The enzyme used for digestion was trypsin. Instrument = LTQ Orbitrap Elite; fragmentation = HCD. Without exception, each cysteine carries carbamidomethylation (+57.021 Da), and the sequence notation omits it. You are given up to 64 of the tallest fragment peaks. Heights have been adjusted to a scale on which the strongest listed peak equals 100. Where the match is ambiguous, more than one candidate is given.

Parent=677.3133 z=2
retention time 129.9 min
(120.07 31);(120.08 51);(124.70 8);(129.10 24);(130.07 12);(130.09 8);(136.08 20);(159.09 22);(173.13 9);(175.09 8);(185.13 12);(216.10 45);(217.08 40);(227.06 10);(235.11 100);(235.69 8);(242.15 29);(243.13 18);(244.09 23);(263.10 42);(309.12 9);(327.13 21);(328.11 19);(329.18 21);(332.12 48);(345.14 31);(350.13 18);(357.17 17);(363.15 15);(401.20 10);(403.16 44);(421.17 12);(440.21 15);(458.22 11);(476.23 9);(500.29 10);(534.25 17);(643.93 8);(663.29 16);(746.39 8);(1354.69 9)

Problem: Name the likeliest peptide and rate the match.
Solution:
1. DFSALESQLQDT - 99%

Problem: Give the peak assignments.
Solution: y(1) (120.07); imm F (120.08); int AL (185.13); int SQ (216.10); y(2)-H2O (217.08); a(2) (235.11); int QL (242.15); int LE (243.13); int QD (244.09); b(2) (263.10); int SQL (329.18); b(3)-H2O (332.12); y(3)-H2O (345.14); b(3) (350.13); int LQD (357.17); y(3) (363.15); b(4)-H2O (403.16); b(4) (421.17); y(4)-H2O (458.22); y(4) (476.23); b(5) (534.25); b(6) (663.29)

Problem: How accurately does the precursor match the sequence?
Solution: The mass error is +1.8 ppm, as the calculated m/z is 677.3121.

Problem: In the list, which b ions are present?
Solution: b2, b3, b4, b5 and b6.

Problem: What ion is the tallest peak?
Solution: What appears at m/z 235.11 is a(2), namely the first 2 residues (DF), charge 1+, minus CO.

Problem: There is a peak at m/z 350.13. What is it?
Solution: m/z 350.13 is labelled b(3), which refers to the first 3 residues (DFS), charge 1+.